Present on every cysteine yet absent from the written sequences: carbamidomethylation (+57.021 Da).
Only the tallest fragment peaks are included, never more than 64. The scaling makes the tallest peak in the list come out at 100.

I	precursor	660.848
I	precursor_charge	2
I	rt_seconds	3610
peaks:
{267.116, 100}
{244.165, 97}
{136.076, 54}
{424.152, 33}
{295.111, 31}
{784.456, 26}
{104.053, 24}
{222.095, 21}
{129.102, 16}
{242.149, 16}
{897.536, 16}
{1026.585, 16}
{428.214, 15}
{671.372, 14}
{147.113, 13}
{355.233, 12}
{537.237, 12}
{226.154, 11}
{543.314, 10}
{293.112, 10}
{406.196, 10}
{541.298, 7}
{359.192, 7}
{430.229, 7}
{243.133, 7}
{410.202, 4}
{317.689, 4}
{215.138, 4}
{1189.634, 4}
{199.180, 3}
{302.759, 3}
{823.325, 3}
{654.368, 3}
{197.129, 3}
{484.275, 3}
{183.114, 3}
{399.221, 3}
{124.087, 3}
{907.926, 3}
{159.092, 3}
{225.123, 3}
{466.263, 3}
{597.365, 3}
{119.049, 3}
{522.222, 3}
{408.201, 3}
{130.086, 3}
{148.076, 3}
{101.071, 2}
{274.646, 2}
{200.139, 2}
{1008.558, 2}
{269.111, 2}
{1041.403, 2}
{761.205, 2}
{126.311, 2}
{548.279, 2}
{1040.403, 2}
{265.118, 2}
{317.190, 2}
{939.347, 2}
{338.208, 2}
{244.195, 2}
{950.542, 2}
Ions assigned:
147.113: y1
244.165: y2
359.192: y3
430.229: y4
543.314: y5
671.372: y6
784.456: y7
897.536: y8
1026.585: y9
295.111: b2
424.152: b3
537.237: b4
129.102: y1-H2O
130.086: y1-NH3
226.154: y2-H2O
267.116: a2
215.138: internal EL-CO
225.123: internal EL-H2O
242.149: internal IQ
243.133: internal EL
265.118: internal YE-CO
293.112: internal YE
355.233: internal LIQ
406.196: internal YEL
428.214: internal QIAD
484.275: internal ELIQ
101.071: Q immonium
104.053: M immonium
136.076: Y immonium
Proposed peptide: MYELIQIADPK (very high)
Molecular formula: C60H97N13O18S; Bond coverage: 9 of 10; From protein: GM14349p (anon-WO0153538.36, Q9VAC1); Protein's organism: Drosophila melanogaster; Residues whose order the peaks leave open: M1-Y2

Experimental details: The sample was prepared from Drosophila melanogaster. Enzymatic digestion was performed using trypsin. Instrument = Q Exactive HF; fragmentation = HCD.